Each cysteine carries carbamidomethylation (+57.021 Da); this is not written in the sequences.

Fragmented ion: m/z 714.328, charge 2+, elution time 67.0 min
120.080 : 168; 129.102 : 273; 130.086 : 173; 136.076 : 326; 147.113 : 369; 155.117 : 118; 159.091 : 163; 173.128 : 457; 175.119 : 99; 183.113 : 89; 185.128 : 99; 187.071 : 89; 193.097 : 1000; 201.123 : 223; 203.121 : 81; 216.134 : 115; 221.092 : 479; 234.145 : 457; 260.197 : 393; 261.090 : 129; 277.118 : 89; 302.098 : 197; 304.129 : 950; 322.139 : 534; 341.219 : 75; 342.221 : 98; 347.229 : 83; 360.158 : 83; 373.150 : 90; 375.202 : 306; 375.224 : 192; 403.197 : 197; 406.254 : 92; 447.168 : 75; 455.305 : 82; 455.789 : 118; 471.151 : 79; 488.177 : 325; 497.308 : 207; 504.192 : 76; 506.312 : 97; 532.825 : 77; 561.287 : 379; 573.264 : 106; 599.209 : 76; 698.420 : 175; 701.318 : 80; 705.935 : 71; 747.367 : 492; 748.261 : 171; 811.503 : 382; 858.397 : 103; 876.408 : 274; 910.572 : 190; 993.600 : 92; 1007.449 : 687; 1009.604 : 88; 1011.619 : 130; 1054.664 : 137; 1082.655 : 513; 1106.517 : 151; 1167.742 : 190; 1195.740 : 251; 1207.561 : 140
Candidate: GYTVMEWGEDIK
Certainty: 99%
Mods: none
Chemical formula: C64H94N14O21S
Share of listed intensity explained: 64%
Source protein: Acyl-CoA:lysophosphatidylglycerol acyltransferase 1 (LPGAT1, Q92604)
Protein positions: 77-88
Stretches of unproven order: G1-Y2, G8-E9
Peak annotations: 193.097 is a2, 304.129 is b3-H2O, 1007.449 is y8, 322.139 is b3, 747.367 is y6, 221.092 is b2, 173.128 is internal TV-CO, 260.197 is y2, 561.287 is y5, 147.113 is y1, 136.076 is imm. Y, 488.177 is internal WGED, 876.408 is y7, 129.102 is y1-H2O, 201.123 is internal TV, 403.197 is b4-H2O, 302.098 is internal GED, 375.224 is y3, 130.086 is y1-NH3, 159.091 is imm. W, 1106.517 is y9, 1207.561 is y10, 261.090 is internal ME, 858.397 is y7-H2O, 373.150 is internal EWG, 183.113 is internal TV-H2O, 187.071 is internal GE, 360.158 is internal VME, 504.192 is internal MEWG, 447.168 is internal MEW

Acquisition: Sample from Homo sapiens. The sample: clinical group: histologically normal; time: adult; material: B cells; extract: basic reversed-phase peptide fractionation; method: basic reversed-phase fractionation, LTQ Orbitrap Elite; fraction: 07. The peptide ions were fragmented by HCD.